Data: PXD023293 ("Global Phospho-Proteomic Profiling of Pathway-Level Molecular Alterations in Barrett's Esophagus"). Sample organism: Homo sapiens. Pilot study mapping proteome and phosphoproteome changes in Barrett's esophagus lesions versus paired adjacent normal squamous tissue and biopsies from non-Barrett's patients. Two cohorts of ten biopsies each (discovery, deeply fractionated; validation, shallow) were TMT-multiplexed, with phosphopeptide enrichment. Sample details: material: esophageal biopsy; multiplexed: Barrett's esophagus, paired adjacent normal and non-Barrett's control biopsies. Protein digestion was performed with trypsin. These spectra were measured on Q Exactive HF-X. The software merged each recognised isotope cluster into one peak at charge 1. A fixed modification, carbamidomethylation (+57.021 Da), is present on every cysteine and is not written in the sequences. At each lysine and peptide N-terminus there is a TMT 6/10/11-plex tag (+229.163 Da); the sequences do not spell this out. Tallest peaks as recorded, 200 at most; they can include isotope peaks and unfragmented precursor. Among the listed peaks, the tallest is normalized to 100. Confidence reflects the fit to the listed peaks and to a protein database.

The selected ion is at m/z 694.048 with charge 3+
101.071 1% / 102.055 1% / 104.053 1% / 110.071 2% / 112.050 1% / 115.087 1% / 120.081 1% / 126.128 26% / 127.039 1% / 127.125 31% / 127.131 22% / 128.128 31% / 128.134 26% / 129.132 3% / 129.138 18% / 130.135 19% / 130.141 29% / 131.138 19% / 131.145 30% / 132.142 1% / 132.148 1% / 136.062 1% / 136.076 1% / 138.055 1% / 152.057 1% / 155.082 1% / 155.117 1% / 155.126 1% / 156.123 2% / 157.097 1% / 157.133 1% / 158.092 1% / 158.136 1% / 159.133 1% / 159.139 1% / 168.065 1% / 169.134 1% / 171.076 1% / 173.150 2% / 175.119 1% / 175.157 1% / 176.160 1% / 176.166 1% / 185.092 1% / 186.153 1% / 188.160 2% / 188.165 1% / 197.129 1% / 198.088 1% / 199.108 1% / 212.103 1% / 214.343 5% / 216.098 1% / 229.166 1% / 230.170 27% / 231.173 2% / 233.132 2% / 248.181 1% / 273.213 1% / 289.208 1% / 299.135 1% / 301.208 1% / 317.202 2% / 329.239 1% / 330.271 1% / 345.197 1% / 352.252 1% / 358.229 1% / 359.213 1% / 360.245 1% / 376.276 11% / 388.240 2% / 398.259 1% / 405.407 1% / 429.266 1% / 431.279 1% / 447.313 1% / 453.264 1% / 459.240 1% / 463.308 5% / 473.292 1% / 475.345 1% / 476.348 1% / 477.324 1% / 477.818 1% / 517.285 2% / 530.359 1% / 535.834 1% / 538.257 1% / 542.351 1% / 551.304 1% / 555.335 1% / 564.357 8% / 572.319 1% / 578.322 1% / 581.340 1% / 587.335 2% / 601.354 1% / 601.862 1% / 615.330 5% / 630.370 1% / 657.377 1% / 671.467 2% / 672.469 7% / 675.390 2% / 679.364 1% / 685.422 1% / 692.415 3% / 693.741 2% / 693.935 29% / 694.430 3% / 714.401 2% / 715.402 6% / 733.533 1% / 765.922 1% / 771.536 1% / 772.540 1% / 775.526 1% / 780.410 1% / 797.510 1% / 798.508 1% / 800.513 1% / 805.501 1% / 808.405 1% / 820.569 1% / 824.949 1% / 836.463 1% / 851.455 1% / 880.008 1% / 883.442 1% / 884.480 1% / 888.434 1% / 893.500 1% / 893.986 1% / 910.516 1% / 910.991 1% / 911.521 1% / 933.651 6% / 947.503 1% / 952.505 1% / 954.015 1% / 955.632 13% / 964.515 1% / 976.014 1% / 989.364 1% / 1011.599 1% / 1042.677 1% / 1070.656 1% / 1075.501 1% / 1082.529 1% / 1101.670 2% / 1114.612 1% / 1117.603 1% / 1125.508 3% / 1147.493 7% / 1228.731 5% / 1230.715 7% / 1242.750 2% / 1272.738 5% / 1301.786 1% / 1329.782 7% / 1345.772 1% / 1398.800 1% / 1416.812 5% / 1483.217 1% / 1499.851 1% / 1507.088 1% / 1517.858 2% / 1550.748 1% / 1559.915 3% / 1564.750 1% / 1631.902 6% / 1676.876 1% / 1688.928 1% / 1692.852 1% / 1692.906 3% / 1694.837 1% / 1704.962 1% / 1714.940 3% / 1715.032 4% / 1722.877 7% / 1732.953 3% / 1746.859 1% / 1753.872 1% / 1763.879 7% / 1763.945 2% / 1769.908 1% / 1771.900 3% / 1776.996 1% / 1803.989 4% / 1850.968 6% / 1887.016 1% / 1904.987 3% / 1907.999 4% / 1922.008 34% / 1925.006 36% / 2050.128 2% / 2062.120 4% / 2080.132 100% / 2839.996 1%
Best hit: SAYQEAMDISKK and a sodium ion in place of a proton (+21.982 Da), position not fixed by the fragments
Reliability: 40%
Could also be: something unlisted, 60%
Precursor neutral mass: 2079.122 Da
Ion assignments:
ion	m/z
parent	2080.132
tag reporter	128.128
tag reporter	127.125
tag reporter	131.145
tag reporter	130.141
whole tag	230.170
tag reporter	128.134
tag reporter	126.128
tag reporter	127.131
tag reporter	130.135
tag reporter	131.138
tag reporter	129.138
y(1)	376.276
b(8)	1147.493
y(4)	933.651
y(7)	1272.738
y(10)	1692.906
tag reporter	129.132
b(1)	317.202
y(11)	1763.945
b(2)	388.240
whole tag M+1	231.173
b(5)	808.405
b(4)	679.364
Imm-Y	136.076
b(3)	551.304
a(1)	289.208
Imm-Q	101.071
a(2)	360.245
y(2)	733.533
y(5)(2+)	535.834
Imm-E	102.055
tag reporter M+1	132.142
y(6)(2+)	601.354
a(5)	780.410
y(5)	1070.656
tag reporter M+1	132.148
y(3)	820.569
Imm-M	104.053